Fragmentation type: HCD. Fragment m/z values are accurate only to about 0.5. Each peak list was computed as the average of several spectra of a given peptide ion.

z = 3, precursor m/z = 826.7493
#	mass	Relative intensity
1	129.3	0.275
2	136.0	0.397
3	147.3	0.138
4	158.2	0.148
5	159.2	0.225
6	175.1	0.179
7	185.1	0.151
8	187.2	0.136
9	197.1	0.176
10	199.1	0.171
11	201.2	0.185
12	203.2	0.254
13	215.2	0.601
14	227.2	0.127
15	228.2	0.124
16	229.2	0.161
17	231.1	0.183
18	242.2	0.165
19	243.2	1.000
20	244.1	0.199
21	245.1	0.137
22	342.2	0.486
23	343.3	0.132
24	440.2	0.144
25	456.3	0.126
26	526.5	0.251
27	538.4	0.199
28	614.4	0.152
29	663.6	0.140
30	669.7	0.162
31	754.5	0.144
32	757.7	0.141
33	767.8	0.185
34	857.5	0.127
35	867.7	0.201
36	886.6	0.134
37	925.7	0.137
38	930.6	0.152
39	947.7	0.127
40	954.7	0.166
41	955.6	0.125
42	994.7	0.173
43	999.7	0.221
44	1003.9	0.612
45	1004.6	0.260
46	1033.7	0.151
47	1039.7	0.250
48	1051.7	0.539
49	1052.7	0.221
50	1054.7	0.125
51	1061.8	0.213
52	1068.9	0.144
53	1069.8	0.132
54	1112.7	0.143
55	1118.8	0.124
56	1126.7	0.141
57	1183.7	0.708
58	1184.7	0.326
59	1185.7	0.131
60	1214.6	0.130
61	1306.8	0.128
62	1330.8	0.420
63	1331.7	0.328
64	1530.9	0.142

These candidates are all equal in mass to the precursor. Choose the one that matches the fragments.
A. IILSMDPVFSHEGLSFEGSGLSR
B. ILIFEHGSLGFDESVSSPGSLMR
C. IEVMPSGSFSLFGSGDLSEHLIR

IEVMPSGSFSLFGSGDLSEHLIR, listed as C.

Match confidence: 0.99
Labelled peaks: 243.2 = b2, 1183.7 = y11, 1003.9 = y19(2+), 215.2 = a2, 342.2 = b3, 1330.8 = y12, 1331.7 = y12 iso1, 1184.7 = y11 iso1, 1039.7 = y9, 867.7 = y7, 538.4 = y4, 201.2 = y3(2+), 175.1 = y1, 994.7 = y19-H2O(2+), 669.7 = y19(3+), 158.2 = y1-NH3, 754.5 = y6, 1530.9 = y14, 1126.7 = y10, 1118.8 = y21(2+)